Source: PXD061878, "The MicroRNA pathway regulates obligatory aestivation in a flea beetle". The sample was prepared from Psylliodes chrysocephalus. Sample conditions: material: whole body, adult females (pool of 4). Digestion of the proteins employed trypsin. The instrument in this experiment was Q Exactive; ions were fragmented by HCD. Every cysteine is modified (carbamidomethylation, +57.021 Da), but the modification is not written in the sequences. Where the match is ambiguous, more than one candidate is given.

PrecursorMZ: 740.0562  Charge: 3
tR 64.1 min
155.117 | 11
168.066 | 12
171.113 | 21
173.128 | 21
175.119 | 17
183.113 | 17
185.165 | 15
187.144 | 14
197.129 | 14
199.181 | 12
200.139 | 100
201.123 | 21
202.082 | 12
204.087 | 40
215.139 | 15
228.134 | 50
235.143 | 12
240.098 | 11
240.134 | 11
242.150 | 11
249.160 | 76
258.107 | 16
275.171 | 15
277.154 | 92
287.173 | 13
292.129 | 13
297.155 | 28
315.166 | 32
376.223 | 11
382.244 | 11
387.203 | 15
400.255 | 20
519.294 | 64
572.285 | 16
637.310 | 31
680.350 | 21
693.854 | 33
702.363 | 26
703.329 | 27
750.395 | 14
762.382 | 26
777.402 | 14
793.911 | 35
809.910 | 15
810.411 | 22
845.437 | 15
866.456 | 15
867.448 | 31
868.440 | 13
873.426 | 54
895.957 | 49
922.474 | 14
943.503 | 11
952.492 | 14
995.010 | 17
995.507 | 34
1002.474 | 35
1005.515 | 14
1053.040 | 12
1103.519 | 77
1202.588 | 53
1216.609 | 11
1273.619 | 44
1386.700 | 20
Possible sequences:
#1 LGGSLGFSIIGGTDHSSIPFGAK (prob. 99%)
PTMs: none
Formula: C100H156N26O31
Theoretical neutral mass: 2217.1430 Da
Precursor mass error: +1.7 ppm
Matched intensity: 42%
Bond coverage: 14 of 22
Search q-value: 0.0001
Order not fixed by the main ion series: G12-D14, H15-I18, P19-F20, G21-K23
Peak assignments:
200.14	a3
519.29	y5
228.13	b3
895.96	y18++
1273.62	y13
793.91	y16++
693.85	y14++
315.17	b4
867.45	y17++
637.31	y13++
297.16	b4-H2O
702.36	y22+++
171.11	b2
201.12	y2-NH3
1386.70	y14
275.17	y3
750.40	y15++
952.49	y19++
287.17	a4
292.13	int. GFS
1053.04	y22++
202.08	int. GGS
943.50	y9
1216.61	y12